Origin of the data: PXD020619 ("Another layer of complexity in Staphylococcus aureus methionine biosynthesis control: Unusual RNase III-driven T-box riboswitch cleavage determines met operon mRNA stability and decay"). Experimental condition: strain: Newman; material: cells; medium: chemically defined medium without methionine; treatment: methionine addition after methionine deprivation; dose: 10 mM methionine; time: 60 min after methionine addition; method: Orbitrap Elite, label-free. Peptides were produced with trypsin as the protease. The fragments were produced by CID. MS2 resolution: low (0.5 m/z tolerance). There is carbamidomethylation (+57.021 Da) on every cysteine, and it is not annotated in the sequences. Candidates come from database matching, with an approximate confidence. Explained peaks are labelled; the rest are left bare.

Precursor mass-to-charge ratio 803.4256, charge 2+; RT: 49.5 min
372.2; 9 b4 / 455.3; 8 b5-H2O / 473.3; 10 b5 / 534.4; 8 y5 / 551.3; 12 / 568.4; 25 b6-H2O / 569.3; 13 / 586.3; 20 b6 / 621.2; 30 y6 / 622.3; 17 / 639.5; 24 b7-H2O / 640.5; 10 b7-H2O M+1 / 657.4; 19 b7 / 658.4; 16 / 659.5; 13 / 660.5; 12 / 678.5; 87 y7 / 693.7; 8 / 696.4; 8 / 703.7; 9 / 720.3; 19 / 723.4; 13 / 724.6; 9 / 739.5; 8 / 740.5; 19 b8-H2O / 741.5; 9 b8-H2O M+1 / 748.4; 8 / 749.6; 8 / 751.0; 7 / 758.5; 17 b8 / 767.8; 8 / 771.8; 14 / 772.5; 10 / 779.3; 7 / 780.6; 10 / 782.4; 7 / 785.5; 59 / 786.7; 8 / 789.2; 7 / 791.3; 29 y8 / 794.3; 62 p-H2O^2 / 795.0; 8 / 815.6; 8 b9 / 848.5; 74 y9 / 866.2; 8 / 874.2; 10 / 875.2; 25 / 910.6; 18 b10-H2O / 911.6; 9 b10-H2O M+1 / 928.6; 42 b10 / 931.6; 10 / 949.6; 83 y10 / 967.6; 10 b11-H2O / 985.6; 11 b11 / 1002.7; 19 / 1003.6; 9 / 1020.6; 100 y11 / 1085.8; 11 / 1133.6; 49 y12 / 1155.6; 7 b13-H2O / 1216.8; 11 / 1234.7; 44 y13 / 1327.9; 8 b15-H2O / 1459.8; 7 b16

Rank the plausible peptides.
TGNVTLATGIGSTTANK
Conf.: confident, 99%
Not ruled out: none close

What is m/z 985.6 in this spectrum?
Peak at m/z 985.6, assigned b11: the first 11 residues (TGNVTLATGIG), charge 1+.

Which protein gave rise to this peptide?
Clumping factor A (clfA, Q53653), residues 347 to 363.

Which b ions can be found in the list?
b4, b5, b6, b7, b8, b9, b10, b11 and b16.

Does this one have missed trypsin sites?
No missed sites.